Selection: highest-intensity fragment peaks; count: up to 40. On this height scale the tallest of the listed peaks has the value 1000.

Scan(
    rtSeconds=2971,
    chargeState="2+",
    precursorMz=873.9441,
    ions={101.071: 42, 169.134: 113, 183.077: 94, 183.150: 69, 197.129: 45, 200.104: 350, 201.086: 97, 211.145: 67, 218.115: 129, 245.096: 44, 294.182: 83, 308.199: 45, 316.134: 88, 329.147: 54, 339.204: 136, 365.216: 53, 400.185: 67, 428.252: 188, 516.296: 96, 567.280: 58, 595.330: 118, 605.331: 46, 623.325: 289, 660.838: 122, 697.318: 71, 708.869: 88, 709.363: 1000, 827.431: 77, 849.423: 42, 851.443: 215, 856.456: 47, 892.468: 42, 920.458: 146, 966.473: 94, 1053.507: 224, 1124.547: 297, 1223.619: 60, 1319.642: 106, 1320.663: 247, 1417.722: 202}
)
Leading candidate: PM[Oxidation]APPLPEAPSSQPLQA
Chance of being right: 0.90
Other possibilities: nothing close
Modifications: oxidation on M2 | Chemical formula: C77H123N19O25S | Theoretical neutral mass: 1745.8658 Da | Error: +4.5 ppm | Share of listed intensity explained: 39% | Bonds covered: 7 of 16 | Organism: Saccharomyces cerevisiae | Order not shown by the fragments: P1-M2, P4-L6, P7-E8, P10-Q13, P14-L15, Q16-A17
Interpreted peaks: [(200.104, "y(2)-H2O"), (623.325, "b(6)"), (428.252, "y(4)"), (920.458, "b(9)"), (339.204, "int QPL"), (218.115, "y(2)"), (595.330, "a(6)"), (1319.642, "b(13)"), (201.086, "y(2)-NH3"), (316.134, "b(3)"), (827.431, "y(8)"), (400.185, "int PSSQ"), (856.456, "b(9)-CH4SO"), (605.331, "int PPLPEA"), (308.199, "int PPL"), (245.096, "b(2)"), (101.071, "Q immonium"), (892.468, "a(9)"), (849.423, "b(8)")]

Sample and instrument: The sample originates from Saccharomyces cerevisiae. The sample: material: mitochondria; genotype: wild type; method: Orbitrap Exploris 480, DDA positive mode. Digestion enzyme: trypsin. Fragmentation | HCD.